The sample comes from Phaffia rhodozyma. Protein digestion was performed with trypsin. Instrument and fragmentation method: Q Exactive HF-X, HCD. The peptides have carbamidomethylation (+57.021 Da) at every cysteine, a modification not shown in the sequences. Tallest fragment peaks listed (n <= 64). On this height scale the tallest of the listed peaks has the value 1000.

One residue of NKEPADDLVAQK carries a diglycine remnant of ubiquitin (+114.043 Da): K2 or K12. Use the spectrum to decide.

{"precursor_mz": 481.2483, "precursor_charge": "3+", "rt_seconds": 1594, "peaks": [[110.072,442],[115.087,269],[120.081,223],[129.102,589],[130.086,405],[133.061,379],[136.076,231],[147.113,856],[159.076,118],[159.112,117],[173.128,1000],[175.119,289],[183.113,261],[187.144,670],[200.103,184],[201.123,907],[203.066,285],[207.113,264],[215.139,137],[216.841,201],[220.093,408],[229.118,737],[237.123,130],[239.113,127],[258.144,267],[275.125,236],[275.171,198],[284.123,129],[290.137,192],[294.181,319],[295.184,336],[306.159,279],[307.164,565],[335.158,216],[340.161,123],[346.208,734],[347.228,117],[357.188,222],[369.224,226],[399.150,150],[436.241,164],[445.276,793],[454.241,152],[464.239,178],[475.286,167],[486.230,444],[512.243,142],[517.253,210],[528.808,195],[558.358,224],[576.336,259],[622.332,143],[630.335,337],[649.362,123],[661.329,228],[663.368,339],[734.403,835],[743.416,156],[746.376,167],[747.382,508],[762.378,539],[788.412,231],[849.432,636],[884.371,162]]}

The modified residue is K2: NK[+114.0429]EPADDLVAQK. K2 accounts for y1 at 147.113, y3 at 346.208 and y4 at 445.276, which K12 cannot do.

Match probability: 99%
Peak labels:
- y1-H2O, 129.10
- y1-NH3, 130.09
- y1, 147.11
- y2-NH3, 258.14
- y2, 275.17
- int. PAD, 284.12
- b2-NH3, 340.16
- y3, 346.21
- b2, 357.19
- int. PADD, 399.15
- y4, 445.28
- b3, 486.23
- y5, 558.36
- y7, 788.41
- b7, 884.37